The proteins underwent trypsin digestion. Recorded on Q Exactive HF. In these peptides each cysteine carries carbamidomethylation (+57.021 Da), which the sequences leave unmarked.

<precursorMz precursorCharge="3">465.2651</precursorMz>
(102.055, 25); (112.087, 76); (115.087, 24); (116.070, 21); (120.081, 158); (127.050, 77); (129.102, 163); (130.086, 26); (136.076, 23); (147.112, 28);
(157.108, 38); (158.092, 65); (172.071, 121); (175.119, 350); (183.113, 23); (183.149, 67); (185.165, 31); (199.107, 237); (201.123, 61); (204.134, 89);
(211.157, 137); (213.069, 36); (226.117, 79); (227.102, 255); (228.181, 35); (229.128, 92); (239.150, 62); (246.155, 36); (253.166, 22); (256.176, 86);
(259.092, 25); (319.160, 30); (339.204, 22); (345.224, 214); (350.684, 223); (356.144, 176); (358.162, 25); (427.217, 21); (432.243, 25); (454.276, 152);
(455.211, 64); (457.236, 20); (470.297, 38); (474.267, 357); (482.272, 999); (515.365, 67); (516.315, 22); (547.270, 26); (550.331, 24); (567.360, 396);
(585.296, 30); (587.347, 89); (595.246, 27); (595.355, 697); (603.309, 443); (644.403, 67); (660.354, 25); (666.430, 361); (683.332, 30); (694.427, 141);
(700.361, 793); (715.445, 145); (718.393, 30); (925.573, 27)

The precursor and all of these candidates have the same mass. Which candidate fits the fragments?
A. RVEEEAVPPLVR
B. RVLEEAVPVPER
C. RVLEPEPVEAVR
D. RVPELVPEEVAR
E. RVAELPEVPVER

Option D: RVPELVPEEVAR. The b and y ions that match come to 2 for A, 2 for B, 5 for C, 11 for D and 2 for E.

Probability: 99%
Ions assigned: imm E = 102.06; imm R-NH3 = 112.09; b2-NH3++ = 120.08; y1-H2O = 157.11; y1-NH3 = 158.09; y1 = 175.12; PE-CO internal = 199.11; PE internal = 227.10; a2 = 228.18; y2-NH3 = 229.13; b2-NH3 = 239.15; y2 = 246.16; b2 = 256.18; EE internal = 259.09; b6-NH3++ = 339.20; y3 = 345.22; y6++ = 350.68; PEE internal = 356.14; EEV internal = 358.16; a4 = 454.28; VPEE internal = 455.21; y4-NH3 = 457.24; y4 = 474.27; b4 = 482.27; a5 = 567.36; y5-H2O = 585.30; b5 = 595.36; y5 = 603.31; a6 = 666.43; y6-NH3 = 683.33; b6 = 694.43; y6 = 700.36